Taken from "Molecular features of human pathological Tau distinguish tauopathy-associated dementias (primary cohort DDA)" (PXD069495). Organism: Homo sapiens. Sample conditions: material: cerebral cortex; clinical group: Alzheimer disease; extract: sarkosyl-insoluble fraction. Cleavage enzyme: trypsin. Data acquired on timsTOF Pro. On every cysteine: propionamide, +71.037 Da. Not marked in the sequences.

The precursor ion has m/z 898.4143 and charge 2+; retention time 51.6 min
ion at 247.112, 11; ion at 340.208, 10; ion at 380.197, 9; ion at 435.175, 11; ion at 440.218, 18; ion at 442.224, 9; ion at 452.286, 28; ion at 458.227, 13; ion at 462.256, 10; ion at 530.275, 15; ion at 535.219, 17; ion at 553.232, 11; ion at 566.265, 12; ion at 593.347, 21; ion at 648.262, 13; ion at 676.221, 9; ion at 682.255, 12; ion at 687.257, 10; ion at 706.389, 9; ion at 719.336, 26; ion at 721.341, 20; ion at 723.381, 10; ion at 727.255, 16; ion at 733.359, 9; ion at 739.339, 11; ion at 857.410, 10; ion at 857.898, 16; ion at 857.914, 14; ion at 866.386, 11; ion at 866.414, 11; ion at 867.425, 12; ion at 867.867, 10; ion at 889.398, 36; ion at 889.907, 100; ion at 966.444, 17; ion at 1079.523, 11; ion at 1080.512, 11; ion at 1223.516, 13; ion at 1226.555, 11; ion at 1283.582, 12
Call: QPEGTGM(ox)IDEEFTVAR
How sure: 90%
Lower-ranked matches: none in contention
Modifications: oxidation on M7
Molecular formula: C75H118N20O29S
Protein match: Kinesin-1 heavy chain (KIF5B, P33176)
Precursor neutral mass: 1794.814 Da
Order not fixed by the main ion series: Q1-E3, G4-T5, D9-E11, F12-R16
Peak labels: 553.232: b6-NH3; 593.347: y5; 721.341: y13++; 889.398: precursor-H2O++; 889.907: precursor-NH3++; 966.444: y8; 1079.523: y9; 1226.555: y10; 1283.582: y11